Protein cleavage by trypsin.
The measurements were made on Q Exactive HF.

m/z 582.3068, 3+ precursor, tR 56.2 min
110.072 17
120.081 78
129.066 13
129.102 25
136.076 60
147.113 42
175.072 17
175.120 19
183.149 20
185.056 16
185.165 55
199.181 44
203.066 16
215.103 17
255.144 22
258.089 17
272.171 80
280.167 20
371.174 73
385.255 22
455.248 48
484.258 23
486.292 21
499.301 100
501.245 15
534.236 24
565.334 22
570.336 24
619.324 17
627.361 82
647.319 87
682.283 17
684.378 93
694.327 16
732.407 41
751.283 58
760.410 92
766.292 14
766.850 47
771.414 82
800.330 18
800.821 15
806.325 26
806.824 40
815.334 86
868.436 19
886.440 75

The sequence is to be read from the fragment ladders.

The precursor appears at m/z 582.3068 with charge 3+; its neutral mass is 1743.899 Da.

The y series is read from the C-terminus and starts from water plus a proton (19.018):
y1 175.120: +156.102 = R
y2 272.171: +97.051 = P
y3 385.255: +113.084 = L/I
y4 499.301: +114.046 = N
y5 570.336: +71.035 = A
y6 627.361: +57.025 = G
y7 684.378: +57.017 = G
y8 771.414: +87.036 = S
y9 886.440: +115.026 = D
From the last y ion up to MH+: 858.47 = a gap (residues unknown)

Reading from the N-terminal end, the b series starts at a proton (1.007):
b? 371.174: +370.167 = a gap (residues unknown)
b? 484.258: +113.084 = L/I
b? 647.319: +163.061 = Y
b? 760.410: +113.091 = L/I

From b 760.410, y 886.440 and the neutral mass: 99.06 = V

These steps get as far as [370.167 Da]LYLVDSGGANLPR, leaving the gaps open. I and L are not distinguished.

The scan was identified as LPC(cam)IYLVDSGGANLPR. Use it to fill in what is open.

370.167 = LPC(cam) (calculated 370.167)
The whole peptide comes to 1743.898 Da, against 1743.899 measured.

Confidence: 99%
Peak assignments:
ion	m/z
y1	175.120
y2	272.171
y3	385.255
y4	499.301
y5	570.336
y6	627.361
y7	684.378
y8	771.414
y9	886.440
b3	371.174
b4	484.258
b5	647.319
b6	760.410
y2-NH3	255.144
y9-H2O	868.436
a2	183.149
a5	619.324
a6	732.407
int(GA)	129.066
int(DS-CO)	175.072
int(DS-H2O)	185.056
int(DS)	203.066
int(VD)	215.103
int(PC(cam))	258.089
int(PC(cam)IY)	534.236
imm Y	136.076